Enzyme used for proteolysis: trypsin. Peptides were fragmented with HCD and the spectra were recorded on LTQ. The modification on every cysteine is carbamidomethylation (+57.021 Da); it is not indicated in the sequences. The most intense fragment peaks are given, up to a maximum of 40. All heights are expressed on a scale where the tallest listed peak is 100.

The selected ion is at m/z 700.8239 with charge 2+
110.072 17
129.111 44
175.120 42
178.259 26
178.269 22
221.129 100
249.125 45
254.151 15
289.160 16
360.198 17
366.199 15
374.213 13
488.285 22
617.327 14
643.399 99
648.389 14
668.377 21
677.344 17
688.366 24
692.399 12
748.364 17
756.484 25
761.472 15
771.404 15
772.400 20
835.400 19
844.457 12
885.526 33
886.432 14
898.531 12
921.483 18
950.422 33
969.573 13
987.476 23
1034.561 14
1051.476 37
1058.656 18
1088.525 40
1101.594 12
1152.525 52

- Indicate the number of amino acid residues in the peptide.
  Its length is 12 residues.

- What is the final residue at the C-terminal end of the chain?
  That is arginine (R).

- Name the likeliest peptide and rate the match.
  TFTTDM(+15.99)AEALER (99%)

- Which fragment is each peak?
  m/z 221.129: a2
m/z 1152.525: y10
m/z 249.125: b2
m/z 175.120: y1
m/z 1088.525: y10-CH4SO
m/z 1051.476: y9
m/z 950.422: y8
m/z 688.366: y6
m/z 987.476: y9-CH4SO
m/z 488.285: y4
m/z 835.400: y7
m/z 771.404: y7-CH4SO
m/z 617.327: y5
m/z 886.432: y8-CH4SO

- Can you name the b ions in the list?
  b2.

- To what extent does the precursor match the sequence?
  The computed m/z is 700.8217; the error is therefore +3.1 ppm.